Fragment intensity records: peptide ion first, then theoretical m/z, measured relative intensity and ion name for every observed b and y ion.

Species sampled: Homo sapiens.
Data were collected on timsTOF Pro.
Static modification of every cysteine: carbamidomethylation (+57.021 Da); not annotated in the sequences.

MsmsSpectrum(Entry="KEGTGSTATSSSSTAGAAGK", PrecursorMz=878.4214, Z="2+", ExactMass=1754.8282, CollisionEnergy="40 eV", ms2=[(275.171, 97, "y3"), (416.214, 99, "b4"), (474.267, 49, "y6"), (560.267, 90, "b6"), (661.315, 54, "b7"), (662.347, 75, "y8"), (732.352, 55, "b8"), (749.379, 17, "y9"), (833.400, 70, "b9"), (836.411, 96, "y10"), (923.443, 49, "y11"), (1007.464, 25, "b11"), (1024.491, 62, "y12"), (1181.528, 68, "b13"), (1282.576, 99, "b14"), (1283.607, 100, "y15"), (1340.629, 96, "y16"), (1353.613, 37, "b15")])

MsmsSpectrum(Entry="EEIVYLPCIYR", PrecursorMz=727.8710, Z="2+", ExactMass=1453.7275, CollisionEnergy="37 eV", ms2=[(259.092, 1, "b2"), (338.182, 3, "y2"), (372.177, 27, "b3"), (451.266, 2, "y3"), (471.245, 6, "b4"), (611.297, 4, "y4"), (634.308, 9, "b5"), (708.350, 100, "y5"), (747.392, 2, "b6"), (821.434, 46, "y6"), (844.445, 1, "b7"), (984.497, 75, "y7"), (1004.476, 1, "b8"), (1083.566, 27, "y8"), (1196.650, 7, "y9"), (1280.623, 1, "b10"), (1325.692, 1, "y10")])

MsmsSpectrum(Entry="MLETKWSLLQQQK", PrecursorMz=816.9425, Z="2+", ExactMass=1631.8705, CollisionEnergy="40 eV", ms2=[(374.174, 59, "b3"), (403.230, 62, "y3"), (475.222, 52, "b4"), (644.373, 32, "y5"), (757.457, 62, "y6"), (789.396, 41, "b6"), (844.489, 55, "y7"), (876.428, 58, "b7"), (989.512, 54, "b8"), (1030.568, 64, "y8"), (1102.597, 12, "b9"), (1158.663, 17, "y9"), (1259.711, 25, "y10"), (1388.753, 100, "y11"), (1486.772, 27, "b12")])

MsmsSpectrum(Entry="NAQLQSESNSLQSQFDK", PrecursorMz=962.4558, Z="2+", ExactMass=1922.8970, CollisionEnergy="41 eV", ms2=[(262.140, 85, "y2"), (314.146, 66, "b3"), (427.230, 100, "b4"), (537.267, 73, "y4"), (555.289, 79, "b5"), (624.299, 89, "y5"), (752.357, 79, "y6"), (771.363, 87, "b7"), (858.395, 20, "b8"), (865.441, 49, "y7"), (952.473, 40, "y8"), (1059.470, 8, "b10"), (1066.516, 45, "y9"), (1153.548, 56, "y10"), (1172.554, 64, "b11"), (1282.591, 21, "y11"), (1300.613, 43, "b12"), (1369.623, 46, "y12"), (1497.682, 46, "y13"), (1610.766, 91, "y14")])

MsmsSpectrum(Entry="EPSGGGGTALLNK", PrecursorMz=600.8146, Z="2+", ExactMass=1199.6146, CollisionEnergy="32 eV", ms2=[(374.240, 72, "y3"), (487.324, 75, "y4"), (643.268, 67, "b8"), (659.409, 78, "y6"), (714.305, 86, "b9"), (716.430, 27, "y7"), (773.452, 64, "y8"), (827.389, 62, "b10"), (830.473, 75, "y9"), (887.495, 18, "y10"), (974.527, 100, "y11")])

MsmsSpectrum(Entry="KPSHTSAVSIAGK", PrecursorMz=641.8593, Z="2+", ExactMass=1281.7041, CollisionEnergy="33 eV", ms2=[(450.246, 36, "b4"), (475.287, 42, "y5"), (645.393, 100, "y7"), (808.431, 86, "b8"), (833.473, 74, "y9"), (895.463, 47, "b9"), (970.532, 40, "y10"), (1008.547, 35, "b10"), (1057.564, 50, "y11"), (1079.584, 27, "b11"), (1154.616, 71, "y12")])

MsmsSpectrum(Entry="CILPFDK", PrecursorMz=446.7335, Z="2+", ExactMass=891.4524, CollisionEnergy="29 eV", ms2=[(262.140, 54, "y2"), (387.206, 93, "b3"), (409.208, 92, "y3"), (484.259, 36, "b4"), (506.261, 100, "y4"), (619.345, 52, "y5")])

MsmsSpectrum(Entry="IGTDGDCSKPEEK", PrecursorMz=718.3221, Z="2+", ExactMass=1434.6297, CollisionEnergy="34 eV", ms2=[(387.187, 100, "b4"), (502.251, 36, "y4"), (630.346, 12, "y5"), (719.266, 13, "b7"), (877.408, 76, "y7"), (934.393, 64, "b9"), (1031.446, 85, "b10"), (1049.457, 47, "y9"), (1164.484, 78, "y10"), (1265.531, 63, "y11")])

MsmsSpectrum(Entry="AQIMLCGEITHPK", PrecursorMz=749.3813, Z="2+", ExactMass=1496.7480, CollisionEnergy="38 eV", ms2=[(313.187, 78, "b3"), (444.228, 59, "b4"), (482.272, 59, "y4"), (595.356, 20, "y5"), (781.420, 66, "y7"), (903.406, 58, "b8"), (941.451, 66, "y8"), (1054.535, 100, "y9"), (1185.575, 39, "y10"), (1298.660, 81, "y11")])

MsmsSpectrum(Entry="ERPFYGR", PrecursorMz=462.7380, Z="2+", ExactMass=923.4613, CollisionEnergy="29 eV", ms2=[(286.151, 49, "b2"), (395.204, 45, "y3"), (530.272, 22, "b4"), (542.272, 18, "y4"), (639.325, 100, "y5"), (750.357, 36, "b6")])

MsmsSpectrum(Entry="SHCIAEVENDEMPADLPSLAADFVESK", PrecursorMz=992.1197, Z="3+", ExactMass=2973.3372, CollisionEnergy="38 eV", ms2=[(225.098, 3, "b2"), (234.145, 8, "y2"), (285.129, 8, "b5^2"), (363.187, 5, "y3"), (385.129, 3, "b3"), (398.198, 6, "y7^2"), (399.184, 4, "b7^2"), (462.256, 7, "y4"), (463.705, 2, "b8^2"), (490.258, 6, "y9^2"), (498.213, 9, "b4"), (520.727, 2, "b9^2"), (533.774, 4, "y10^2"), (569.250, 11, "b5"), (578.240, 13, "b10^2"), (582.301, 32, "y11^2"), (609.324, 12, "y5"), (638.843, 15, "y12^2"), (642.762, 26, "b11^2"), (696.356, 4, "y13^2"), (698.293, 27, "b6"), (708.282, 21, "b12^2"), (724.351, 16, "y6"), (756.808, 10, "b13^2"), (780.401, 64, "y15^2"), (792.327, 14, "b14^2"), (795.388, 22, "y7"), (797.361, 48, "b7"), (845.921, 17, "y16^2"), (849.840, 41, "b15^2"), (866.425, 24, "y8"), (906.382, 30, "b16^2"), (910.443, 7, "y17^2"), (926.404, 11, "b8"), (954.909, 4, "b17^2"), (967.956, 2, "y18^2"), (979.509, 10, "y9"), (998.425, 3, "b18^2"), (1024.978, 4, "y19^2"), (1040.447, 10, "b9"), (1054.967, 5, "b19^2"), (1066.542, 15, "y10"), (1089.499, 3, "y20^2"), (1090.485, 6, "b20^2"), (1126.004, 3, "b21^2"), (1139.033, 3, "y21^2"), (1155.474, 2, "b10"), (1163.594, 100, "y11"), (1183.517, 4, "b22^2"), (1239.073, 2, "y23^2"), (1257.052, 5, "b23^2"), (1276.678, 4, "y12"), (1284.516, 16, "b11"), (1295.615, 3, "y24^2"), (1306.586, 3, "b24^2"), (1371.107, 4, "b25^2"), (1375.630, 3, "y25^2"), (1391.705, 3, "y13"), (1415.557, 26, "b12"), (1462.742, 2, "y14"), (1559.795, 6, "y15"), (1583.646, 2, "b14"), (1690.836, 4, "y16"), (1698.673, 7, "b15")])

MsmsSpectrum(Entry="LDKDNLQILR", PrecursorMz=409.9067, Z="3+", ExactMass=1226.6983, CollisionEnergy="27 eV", ms2=[(288.203, 75, "y2"), (401.287, 55, "y3"), (472.240, 61, "b4"), (529.346, 71, "y4"), (557.814, 100, "y9^2"), (586.283, 51, "b5"), (642.430, 98, "y5"), (699.367, 39, "b6"), (756.473, 60, "y6"), (871.500, 77, "y7")])

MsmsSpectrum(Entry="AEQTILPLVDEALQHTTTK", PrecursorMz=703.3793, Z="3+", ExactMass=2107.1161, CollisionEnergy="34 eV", ms2=[(201.087, 31, "b2"), (329.146, 35, "b3"), (430.193, 42, "b4"), (450.251, 66, "y8^2"), (543.277, 31, "b5"), (587.315, 30, "y5"), (621.820, 56, "y11^2"), (715.373, 4, "y6"), (726.888, 100, "y13^2"), (783.430, 39, "y14^2"), (839.972, 50, "y15^2"), (890.496, 50, "y16^2"), (899.495, 8, "y8"), (954.525, 35, "y17^2"), (1028.537, 26, "y9"), (1143.564, 40, "y10"), (1242.632, 72, "y11"), (1452.769, 40, "y13")])

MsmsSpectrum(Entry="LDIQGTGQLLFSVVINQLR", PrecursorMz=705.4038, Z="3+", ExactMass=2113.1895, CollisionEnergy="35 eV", ms2=[(416.262, 22, "y3"), (470.261, 45, "b4"), (527.282, 16, "b5"), (530.305, 53, "y4"), (628.330, 33, "b6"), (643.389, 43, "y5"), (742.457, 100, "y6"), (813.410, 20, "b8"), (841.525, 25, "y7"), (926.494, 35, "b9"), (928.557, 27, "y8"), (1039.578, 33, "b10"), (1075.626, 7, "y9"), (1188.710, 19, "y10")])